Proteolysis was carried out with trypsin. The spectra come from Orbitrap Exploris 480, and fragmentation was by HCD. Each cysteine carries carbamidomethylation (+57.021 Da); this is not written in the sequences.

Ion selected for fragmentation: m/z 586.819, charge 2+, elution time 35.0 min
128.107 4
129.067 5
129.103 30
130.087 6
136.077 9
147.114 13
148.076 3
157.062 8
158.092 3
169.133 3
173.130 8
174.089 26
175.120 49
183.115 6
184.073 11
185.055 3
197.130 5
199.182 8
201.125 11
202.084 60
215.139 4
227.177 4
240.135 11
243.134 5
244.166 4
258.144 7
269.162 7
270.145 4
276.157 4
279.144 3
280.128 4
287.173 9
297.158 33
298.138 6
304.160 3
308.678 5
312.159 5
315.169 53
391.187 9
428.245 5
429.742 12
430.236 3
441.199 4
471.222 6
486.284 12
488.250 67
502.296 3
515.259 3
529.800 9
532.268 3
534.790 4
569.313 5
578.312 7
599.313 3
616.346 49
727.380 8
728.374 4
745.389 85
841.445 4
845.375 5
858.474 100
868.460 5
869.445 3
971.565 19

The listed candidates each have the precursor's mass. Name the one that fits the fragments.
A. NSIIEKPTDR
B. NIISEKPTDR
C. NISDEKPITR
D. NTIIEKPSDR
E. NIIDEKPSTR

A

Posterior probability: 99%
Peak assignments: y1-NH3 at 158.092, internal-SI-CO at 173.130, a2 at 174.089, y1 at 175.120, internal-SI-H2O at 183.115, b2-H2O at 184.073, b2-NH3 at 185.055, internal-II-CO at 199.182, internal-SI at 201.125, b2 at 202.084, internal-IE-CO at 215.139, internal-II at 227.177, internal-IE at 243.134, a3 at 287.173, b3-H2O at 297.158, b3-NH3 at 298.138, y5 2+ at 308.678, b3 at 315.169, y7 2+ at 429.742, y4-NH3 at 471.222, y8 2+ at 486.284, y4 at 488.250, y9 2+ at 529.800, precursor-NH3 2+ at 578.312, y5-NH3 at 599.313, y5 at 616.346, y6-H2O at 727.380, y6 at 745.389, y7-NH3 at 841.445, y7 at 858.474, y8 at 971.565